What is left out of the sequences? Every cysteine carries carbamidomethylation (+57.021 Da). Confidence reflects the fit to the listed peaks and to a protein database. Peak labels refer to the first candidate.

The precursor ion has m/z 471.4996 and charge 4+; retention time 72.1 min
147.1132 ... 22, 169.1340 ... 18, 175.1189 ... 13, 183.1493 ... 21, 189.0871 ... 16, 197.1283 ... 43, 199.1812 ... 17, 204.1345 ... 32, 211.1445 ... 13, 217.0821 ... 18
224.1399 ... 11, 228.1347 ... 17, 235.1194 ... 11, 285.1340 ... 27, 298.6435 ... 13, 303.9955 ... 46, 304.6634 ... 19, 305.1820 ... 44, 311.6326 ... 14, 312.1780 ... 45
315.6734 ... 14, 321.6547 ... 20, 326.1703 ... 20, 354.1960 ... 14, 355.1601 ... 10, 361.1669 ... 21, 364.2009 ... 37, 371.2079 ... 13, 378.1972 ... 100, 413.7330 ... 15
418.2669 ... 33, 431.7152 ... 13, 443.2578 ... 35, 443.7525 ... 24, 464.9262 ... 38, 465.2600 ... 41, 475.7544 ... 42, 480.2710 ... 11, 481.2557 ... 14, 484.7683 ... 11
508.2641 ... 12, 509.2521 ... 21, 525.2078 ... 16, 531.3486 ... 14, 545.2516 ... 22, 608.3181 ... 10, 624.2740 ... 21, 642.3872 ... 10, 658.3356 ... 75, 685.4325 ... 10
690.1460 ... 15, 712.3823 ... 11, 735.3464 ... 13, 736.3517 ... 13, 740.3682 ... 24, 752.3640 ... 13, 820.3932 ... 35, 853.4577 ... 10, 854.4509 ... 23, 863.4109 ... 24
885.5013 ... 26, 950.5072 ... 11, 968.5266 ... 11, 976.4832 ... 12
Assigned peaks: 175.1189: y1, 304.6634: y5-NH3 2+, 312.1780: y2, 326.1703: internal-PLD, 361.1669: b7 2+, 475.7544: y8 2+, 508.2641: y4-H2O, 509.2521: y4-NH3, 525.2078: b5, 608.3181: y5-NH3, 624.2740: b6, 740.3682: y6, 820.3932: b8, 853.4577: y7, 950.5072: y8
ID: GSQHDVPVIPLDVVDHR
How sure: very high
Other contenders: n/a
Mods: none
Theoretical neutral mass: 1881.9697 Da
Matched intensity: 22%
Bonds covered: 9 of 16
Species: Bos taurus
Likely co-fragmented peptide: QLFHPEQLITGK/3 at m/z 470.93, with 147.1132: y1, 204.1345: y2, 305.1820: y3, 418.2669: y4, 531.3486: y5, 885.5013: y8

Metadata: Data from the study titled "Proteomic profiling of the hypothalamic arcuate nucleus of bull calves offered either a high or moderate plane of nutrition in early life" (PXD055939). The sample under study is from Bos taurus. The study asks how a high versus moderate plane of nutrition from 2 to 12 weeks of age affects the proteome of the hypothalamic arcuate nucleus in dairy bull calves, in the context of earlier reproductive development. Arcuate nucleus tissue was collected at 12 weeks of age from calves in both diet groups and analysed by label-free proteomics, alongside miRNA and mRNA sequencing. The sample: material: hypothalamic arcuate nucleus. Digestion enzyme: trypsin. Spectra were recorded on Q Exactive HF using HCD fragmentation.